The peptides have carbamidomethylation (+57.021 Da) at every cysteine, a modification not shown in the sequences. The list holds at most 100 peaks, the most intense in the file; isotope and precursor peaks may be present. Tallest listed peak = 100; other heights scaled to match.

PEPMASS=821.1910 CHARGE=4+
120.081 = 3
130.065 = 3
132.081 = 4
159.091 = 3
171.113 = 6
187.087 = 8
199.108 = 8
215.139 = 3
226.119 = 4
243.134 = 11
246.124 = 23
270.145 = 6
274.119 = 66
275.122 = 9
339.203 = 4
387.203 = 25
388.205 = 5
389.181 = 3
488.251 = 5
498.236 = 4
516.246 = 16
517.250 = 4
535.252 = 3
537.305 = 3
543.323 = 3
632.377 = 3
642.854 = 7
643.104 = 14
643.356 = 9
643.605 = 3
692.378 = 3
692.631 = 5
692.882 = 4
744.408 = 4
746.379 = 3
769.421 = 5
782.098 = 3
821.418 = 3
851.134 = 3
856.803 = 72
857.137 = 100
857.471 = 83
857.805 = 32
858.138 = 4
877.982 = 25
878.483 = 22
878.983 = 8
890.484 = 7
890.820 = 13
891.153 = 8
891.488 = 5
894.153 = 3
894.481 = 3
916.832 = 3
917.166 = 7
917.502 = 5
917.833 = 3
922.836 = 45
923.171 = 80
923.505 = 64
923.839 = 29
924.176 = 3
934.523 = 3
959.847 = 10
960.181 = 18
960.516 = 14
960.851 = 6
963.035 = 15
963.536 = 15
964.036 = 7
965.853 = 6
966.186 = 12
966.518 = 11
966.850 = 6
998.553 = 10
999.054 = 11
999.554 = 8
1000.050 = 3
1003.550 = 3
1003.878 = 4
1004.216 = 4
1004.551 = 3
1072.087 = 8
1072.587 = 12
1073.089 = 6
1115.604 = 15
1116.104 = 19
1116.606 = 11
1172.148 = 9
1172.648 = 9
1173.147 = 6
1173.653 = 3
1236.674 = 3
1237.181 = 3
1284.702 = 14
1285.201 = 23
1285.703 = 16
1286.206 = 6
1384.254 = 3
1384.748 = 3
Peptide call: SWLEPTPGALSFAGLPSSRPYGIKPEPLSAR - firm, 99%
Modified residues: none; Chemical formula: C151H233N39O43; Calculated monoisotopic mass: 3280.7244 Da; Precursor error: +3.2 ppm; Matched intensity: 85%; Protein: Homeobox protein Hox-A9 (HOXA9, P31269); Protein positions: 110-140; Taxon: Homo sapiens
Ion assignments: 120.081 imm F, 159.091 imm W, 171.113 int(GL), 199.108 int(PT), 215.139 int(LE-CO), 226.119 int(PGA), 243.134 int(LE), 246.124 a2, 274.119 b2, 275.122 b2 isotope, 339.203 int(PGAL), 387.203 b3, 388.205 b3 isotope, 488.251 a4, 498.236 b4-H2O, 516.246 b4, 517.250 b4 isotope, 537.305 int(PTPGAL), 543.323 y5, 769.421 y7, 856.803 y25+++, 857.137 y25+++ isotope, 857.471 y25+++ 2nd isotope, 857.805 y25+++ 3rd isotope, 877.982 y16++, 878.483 y16++ isotope, 878.983 y16++ 2nd isotope, 890.484 y26+++, 890.820 y26+++ isotope, 891.153 y26+++ 2nd isotope, 891.488 y26+++ 3rd isotope, 922.836 y27+++, 923.171 y27+++ isotope, 923.505 y27+++ 2nd isotope, 923.839 y27+++ 3rd isotope, 934.523 y17++, 963.035 y18++, 963.536 y18++ isotope, 964.036 y18++ 2nd isotope, 965.853 y28+++, 966.186 y28+++ isotope, 966.518 y28+++ 2nd isotope, 966.850 y28+++ 3rd isotope, 998.553 y19++, 999.054 y19++ isotope, 999.554 y19++ 2nd isotope, 1000.050 y19++ 3rd isotope, 1003.550 y29+++, 1003.878 y29+++ isotope, 1004.216 y29+++ 2nd isotope, 1004.551 y29+++ 3rd isotope, 1072.087 y20++, 1072.587 y20++ isotope, 1073.089 y20++ 2nd isotope, 1115.604 y21++, 1116.104 y21++ isotope, 1116.606 y21++ 2nd isotope, 1172.148 y22++, 1172.648 y22++ isotope, 1173.147 y22++ 2nd isotope, 1173.653 y22++ 3rd isotope, 1284.702 y25++, 1285.201 y25++ isotope, 1285.703 y25++ 2nd isotope, 1286.206 y25++ 3rd isotope

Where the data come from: Source organism: Homo sapiens. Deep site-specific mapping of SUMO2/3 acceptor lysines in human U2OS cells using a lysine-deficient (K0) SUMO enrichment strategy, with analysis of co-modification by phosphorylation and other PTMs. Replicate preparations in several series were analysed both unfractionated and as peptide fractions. Conditions of this sample: strain: U2OS; material: cells; method: Q Exactive HF. The protease here was trypsin. Peptides were fragmented with HCD.